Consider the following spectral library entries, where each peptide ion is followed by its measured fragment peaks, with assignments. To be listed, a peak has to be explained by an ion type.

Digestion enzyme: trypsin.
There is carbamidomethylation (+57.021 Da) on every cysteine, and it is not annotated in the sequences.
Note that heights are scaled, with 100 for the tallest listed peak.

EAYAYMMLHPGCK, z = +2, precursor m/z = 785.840
1570.682   100.0 "prec"
461.210   36.0 "y4"
598.274   32.3 "y5"
711.359   21.2 "y6"
973.440   19.8 "y8"
364.144   18.5 "b3"
842.401   17.4 "y7"
598.242   12.8 "b5"
1136.504   12.7 "y9"
346.137   11.4 "b3-H2O"
580.234   10.7 "b5-H2O"
568.749   8.2 "y9++"
435.181   8.0 "b4"
398.170   4.3 "int YAY"
685.804   4.3 "y11++"
729.282   4.2 "b6"
604.269   3.6 "b10++"
529.206   3.1 "int YAYM"
1207.535   3.1 "b10"
711.268   2.9 "b6-H2O"
Confidence: 0.99

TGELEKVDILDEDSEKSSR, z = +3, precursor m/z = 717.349
2150.035   100.0 "prec"
1749.837   3.8 "y15"
1620.805   3.4 "y14"
872.432   3.2 "b8"
1492.707   3.2 "y13"
477.276   2.5 "y4"
937.416   2.4 "y8"
1862.924   2.4 "y16"
1165.530   2.1 "y10"
1991.963   1.8 "y17"
1393.631   1.7 "y12"
693.350   1.6 "y6"
621.646   1.2 "y16+++"
607.316   1.1 "b11++"
530.242   1.0 "b5"
639.805   1.0 "y11++"
985.517   1.0 "b9"
Confidence: 0.99

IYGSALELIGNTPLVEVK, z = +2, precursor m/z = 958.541
1916.071   100.0 "prec"
956.539   35.0 "y9"
375.220   26.7 "y3"
734.370   24.3 "b7"
847.456   23.9 "b8"
684.424   20.1 "y6"
1069.620   14.4 "y10"
492.242   13.1 "b5"
899.523   12.8 "y8"
605.324   11.0 "b6"
785.472   9.3 "y7"
474.287   6.8 "y4"
577.331   6.7 "a6"
819.456   5.5 "a8"
277.148   5.0 "b2"
587.315   4.8 "b6-H2O"
1182.698   4.7 "y11"
706.371   4.6 "a7"
246.179   3.6 "y2"
811.952   3.0 "y16-NH3++"
1017.561   2.4 "b10"
716.357   2.0 "b7-H2O"
474.229   1.8 "b5-H2O"
Confidence: 0.99